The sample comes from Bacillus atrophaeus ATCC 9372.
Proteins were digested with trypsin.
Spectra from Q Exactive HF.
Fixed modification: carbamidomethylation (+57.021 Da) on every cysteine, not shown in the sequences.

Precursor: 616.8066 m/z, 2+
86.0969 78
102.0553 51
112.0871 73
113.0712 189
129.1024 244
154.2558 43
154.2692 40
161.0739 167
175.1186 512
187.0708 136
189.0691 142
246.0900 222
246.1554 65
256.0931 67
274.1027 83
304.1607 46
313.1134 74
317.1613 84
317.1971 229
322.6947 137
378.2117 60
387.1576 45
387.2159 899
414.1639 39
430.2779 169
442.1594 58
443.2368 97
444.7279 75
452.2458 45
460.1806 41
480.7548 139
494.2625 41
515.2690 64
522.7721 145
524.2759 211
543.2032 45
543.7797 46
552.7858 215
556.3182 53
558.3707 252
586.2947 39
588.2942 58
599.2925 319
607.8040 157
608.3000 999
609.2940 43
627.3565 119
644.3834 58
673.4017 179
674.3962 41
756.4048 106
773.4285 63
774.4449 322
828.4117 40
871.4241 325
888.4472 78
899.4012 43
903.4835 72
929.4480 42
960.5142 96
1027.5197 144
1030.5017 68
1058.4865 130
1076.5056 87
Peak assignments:
mz,ion
86.10,imm L/I
102.06,imm E
112.09,imm R-NH3
161.07,a2
175.12,y1
189.07,b2
246.09,b3
304.16,y2
322.69,y5²⁺
378.21,y6-H2O²⁺
387.22,y6²⁺
443.24,y3-NH3
444.73,y7²⁺
460.18,b5
494.26,y8²⁺
522.77,y9²⁺
556.32,y4-NH3
588.29,y10²⁺
607.80,precursor-H2O²⁺
627.36,y5-NH3
644.38,y5
756.40,y6-NH3
773.43,y6
871.42,y7-NH3
888.45,y7
929.45,b9
1027.52,y9-NH3
1030.50,a10
1058.49,b10
First choice: GMGVDEALRER
Est. probability: 99%
Monoisotopic mass: 1231.5979 Da; Intensity explained: 46%; Protein match: GTPase Obg (obgE, A0ABM5LZJ7); Position in protein: 399-409; Precursor neutral mass: 1231.599 Da